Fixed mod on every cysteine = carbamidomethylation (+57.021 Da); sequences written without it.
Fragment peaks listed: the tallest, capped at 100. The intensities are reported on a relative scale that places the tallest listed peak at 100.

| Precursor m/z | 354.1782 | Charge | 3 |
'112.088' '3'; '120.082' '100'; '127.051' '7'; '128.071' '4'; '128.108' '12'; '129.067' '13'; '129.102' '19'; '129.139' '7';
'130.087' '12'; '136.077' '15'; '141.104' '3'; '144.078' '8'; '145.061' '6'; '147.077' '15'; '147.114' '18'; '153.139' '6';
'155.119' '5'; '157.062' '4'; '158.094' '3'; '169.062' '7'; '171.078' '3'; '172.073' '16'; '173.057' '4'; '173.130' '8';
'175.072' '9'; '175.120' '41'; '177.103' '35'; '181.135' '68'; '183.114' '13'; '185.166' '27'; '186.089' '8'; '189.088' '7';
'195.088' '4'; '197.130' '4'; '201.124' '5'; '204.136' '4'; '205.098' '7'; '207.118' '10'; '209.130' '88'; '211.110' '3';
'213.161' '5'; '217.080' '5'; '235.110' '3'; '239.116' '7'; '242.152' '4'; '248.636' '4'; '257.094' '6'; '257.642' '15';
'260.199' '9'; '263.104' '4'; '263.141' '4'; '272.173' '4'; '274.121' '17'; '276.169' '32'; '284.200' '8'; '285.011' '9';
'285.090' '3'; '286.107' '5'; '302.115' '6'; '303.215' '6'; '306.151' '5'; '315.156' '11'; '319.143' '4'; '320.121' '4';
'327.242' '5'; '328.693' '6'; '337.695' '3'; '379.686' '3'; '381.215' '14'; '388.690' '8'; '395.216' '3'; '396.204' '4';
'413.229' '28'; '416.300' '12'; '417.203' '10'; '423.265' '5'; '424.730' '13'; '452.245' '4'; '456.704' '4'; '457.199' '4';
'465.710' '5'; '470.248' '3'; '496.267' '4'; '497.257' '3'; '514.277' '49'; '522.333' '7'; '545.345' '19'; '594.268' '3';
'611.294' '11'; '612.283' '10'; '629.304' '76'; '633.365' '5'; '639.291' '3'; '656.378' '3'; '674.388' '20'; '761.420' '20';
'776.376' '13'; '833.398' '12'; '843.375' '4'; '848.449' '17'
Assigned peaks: {"y1": 175.120, "y2": 276.169, "y3": 413.229, "y3^2": 207.118, "y4": 514.277, "y4^2": 257.642, "y5": 629.304, "y5^2": 315.156, "y6": 776.376, "y6^2": 388.690, "y7": 833.398, "y7^2": 417.203, "y1-NH3": 158.094, "y3-H2O": 395.216, "y3-NH3": 396.204, "y4-H2O": 496.267, "y4-H2O^2": 248.636, "y5-H2O": 611.294, "y5-NH3": 612.283, "y5-H2O^2": 306.151, "y6-H2O^2": 379.686, "y8-NH3^2": 465.710, "b2-NH3": 211.110, "internal NGF": 319.143, "Imm-R-NH3": 112.088, "Imm-F": 120.082}
Suggested sequence: INGFDTHTR (0.99)
Modifications: none; Formula: C45H69N15O15; Mass error: +2.8 ppm; Explained intensity: 38%; Cleavages seen: 7 of 8; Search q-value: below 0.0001; From protein: 3DE-3beta-reductase (101735876, A0A1B2G267); Protein's organism: Bombyx mori; Measured neutral mass: 1059.513 Da; Residues the ladder does not order: I1-N2
Looks chimeric with: VLSSEELKR (3+, m/z 354.21): b2 213.161, y2 303.215, y3 416.300, y4 545.345, y5 674.388, y6 761.420, y7 848.449

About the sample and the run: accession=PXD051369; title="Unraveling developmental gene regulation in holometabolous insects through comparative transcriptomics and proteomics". The sample analysed here came from Bombyx mori. Sample conditions: material: whole animal; time: egg, freshly laid (white); stage: egg. Peptides were generated by digestion with trypsin. Instrument: Orbitrap Exploris 480; fragmentation: HCD.